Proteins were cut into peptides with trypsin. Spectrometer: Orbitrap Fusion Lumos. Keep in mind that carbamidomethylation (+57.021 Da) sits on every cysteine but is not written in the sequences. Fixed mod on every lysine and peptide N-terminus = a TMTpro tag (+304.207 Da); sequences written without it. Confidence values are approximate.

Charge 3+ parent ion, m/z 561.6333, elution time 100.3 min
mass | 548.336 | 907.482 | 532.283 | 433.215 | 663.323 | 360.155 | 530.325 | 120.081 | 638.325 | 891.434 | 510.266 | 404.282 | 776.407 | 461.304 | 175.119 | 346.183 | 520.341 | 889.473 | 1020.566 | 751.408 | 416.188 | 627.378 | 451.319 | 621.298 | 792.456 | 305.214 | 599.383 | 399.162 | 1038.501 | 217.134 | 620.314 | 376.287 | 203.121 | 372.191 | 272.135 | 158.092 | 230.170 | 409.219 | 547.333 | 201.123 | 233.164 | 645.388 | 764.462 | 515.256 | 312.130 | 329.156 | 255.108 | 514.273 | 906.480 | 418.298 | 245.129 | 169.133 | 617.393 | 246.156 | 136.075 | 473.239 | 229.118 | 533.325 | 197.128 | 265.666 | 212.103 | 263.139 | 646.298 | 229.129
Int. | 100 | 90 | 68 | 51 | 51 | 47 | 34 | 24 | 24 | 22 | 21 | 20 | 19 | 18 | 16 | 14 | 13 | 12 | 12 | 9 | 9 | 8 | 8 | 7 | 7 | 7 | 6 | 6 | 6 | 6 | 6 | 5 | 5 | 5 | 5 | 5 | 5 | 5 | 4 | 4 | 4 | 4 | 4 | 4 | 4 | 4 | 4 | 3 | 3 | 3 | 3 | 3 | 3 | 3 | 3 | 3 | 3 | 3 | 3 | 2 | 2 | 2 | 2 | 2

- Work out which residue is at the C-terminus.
  R, arginine.

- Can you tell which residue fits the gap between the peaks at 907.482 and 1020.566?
  A difference of 113.084 is observed; it matches leucine or isoleucine (L/I), residue mass 113.084.

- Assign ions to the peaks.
  175.119 = y1 +R, 346.183 = y3 +GN, 433.215 = y4 +S, 532.283 = y5 +V, 663.323 = y6 +M, 776.407 = y7 +L, 891.434 = y8 +D, 1038.501 = y9 +F, 404.282 = b1 +V, 461.304 = b2 +G, 548.336 = b3 +S, 645.388 = b4 +P, 792.456 = b5 +F, 907.482 = b6 +D, 1020.566 = b7 +L, 158.092 = y1-NH3, 272.135 = y2-NH3, 329.156 = y3-NH3, 416.188 = y4-NH3, 514.273 = y5-H2O, 515.256 = y5-NH3, 646.298 = y6-NH3, 530.325 = b3-H2O, 627.378 = b4-H2O, 889.473 = b6-H2O, 376.287 = a1, 520.341 = a3, 617.393 = a4, 764.462 = a5, 201.123 = internal DL-CO, 217.134 = internal PF-CO, 229.118 = internal DL, 245.129 = internal PF, 360.155 = internal PFD, 473.239 = internal PFDL, 120.081 = immonium F, 305.214 = intact tag

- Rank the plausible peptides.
  VGSPFDLMVSGNR
Confidence: near certain, 99%
Also possible: none